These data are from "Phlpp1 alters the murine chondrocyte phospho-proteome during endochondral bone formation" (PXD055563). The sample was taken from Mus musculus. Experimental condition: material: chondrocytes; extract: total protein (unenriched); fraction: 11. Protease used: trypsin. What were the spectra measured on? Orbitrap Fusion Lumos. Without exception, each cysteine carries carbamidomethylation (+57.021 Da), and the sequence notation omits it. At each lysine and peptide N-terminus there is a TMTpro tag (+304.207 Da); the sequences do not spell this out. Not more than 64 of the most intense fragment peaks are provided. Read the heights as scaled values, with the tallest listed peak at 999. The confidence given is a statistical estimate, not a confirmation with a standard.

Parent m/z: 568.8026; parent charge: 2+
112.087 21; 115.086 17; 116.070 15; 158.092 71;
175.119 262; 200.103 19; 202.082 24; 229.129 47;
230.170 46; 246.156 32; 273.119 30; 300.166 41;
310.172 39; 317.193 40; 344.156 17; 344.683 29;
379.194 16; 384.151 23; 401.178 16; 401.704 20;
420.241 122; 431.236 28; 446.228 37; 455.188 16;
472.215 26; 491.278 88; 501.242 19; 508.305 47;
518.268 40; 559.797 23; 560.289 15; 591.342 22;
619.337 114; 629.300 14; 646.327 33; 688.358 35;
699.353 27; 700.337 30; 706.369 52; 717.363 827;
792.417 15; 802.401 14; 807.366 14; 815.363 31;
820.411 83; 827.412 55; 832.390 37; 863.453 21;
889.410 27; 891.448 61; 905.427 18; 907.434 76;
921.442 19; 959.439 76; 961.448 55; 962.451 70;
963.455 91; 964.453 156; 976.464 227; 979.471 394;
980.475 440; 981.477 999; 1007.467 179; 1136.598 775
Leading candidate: DAQSNAAR 99%
Modified residues: only the fixed ones
Theoretical neutral mass: 1135.5906 Da
Precursor mass error: +0.0 ppm
Explained intensity: 48%
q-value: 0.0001
Source protein: ATP-dependent RNA helicase A (Dhx9, O70133)
Residues whose order the peaks leave open: none
Peak annotations: y7 717.363, precursor 1136.598, y1 175.119, b1 420.241, b3 619.337, b2 491.278, b5 820.411, y1-NH3 158.092, b6 891.448, b4 706.369, y2-NH3 229.129, y3-NH3 300.166, y3 317.193, y5 518.268, b4-H2O 688.358, y6 646.327, y2 246.156, internal SNA 273.119, y7-NH3 700.337, y4 431.236, y7-H2O 699.353, precursor-H2O++ 559.797, a3 591.342, imm R-NH3 112.087, a6 863.453, y5-NH3 501.242, internal SNAA 344.156, internal AQSN 401.178, precursor-NH3++ 560.289, a5 792.417, b5-H2O 802.401, y6-NH3 629.300